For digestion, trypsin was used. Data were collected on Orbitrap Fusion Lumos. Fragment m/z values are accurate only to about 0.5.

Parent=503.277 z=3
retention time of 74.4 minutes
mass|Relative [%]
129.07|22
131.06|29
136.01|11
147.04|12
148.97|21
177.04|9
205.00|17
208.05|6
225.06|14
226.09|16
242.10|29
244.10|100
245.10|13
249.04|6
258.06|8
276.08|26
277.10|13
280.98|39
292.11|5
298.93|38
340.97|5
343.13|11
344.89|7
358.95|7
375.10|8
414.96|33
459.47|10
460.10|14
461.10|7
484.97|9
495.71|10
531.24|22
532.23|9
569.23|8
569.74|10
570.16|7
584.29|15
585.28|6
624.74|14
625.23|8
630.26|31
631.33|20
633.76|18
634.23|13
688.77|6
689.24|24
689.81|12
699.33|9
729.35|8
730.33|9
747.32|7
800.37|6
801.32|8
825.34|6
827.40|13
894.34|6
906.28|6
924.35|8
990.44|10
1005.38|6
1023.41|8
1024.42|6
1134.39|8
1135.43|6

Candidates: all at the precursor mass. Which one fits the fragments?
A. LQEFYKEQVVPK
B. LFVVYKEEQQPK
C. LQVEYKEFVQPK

A; LQEFYKEQVVPK. How many b and y ions match? 11 for A, 5 for B and 8 for C.

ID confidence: very strong, 99%
Ion assignments: 129.07 y1-H2O; 136.01 imm(Y); 147.04 y1; 225.06 b2-NH3; 226.09 y2-H2O; 242.10 b2; 244.10 y2; 343.13 y3 or a3; 495.71 y8(2+); 569.74 y9(2+); 633.76 y10(2+); 688.77 y11-H2O(2+); 699.33 y6; 827.40 y7; 990.44 y8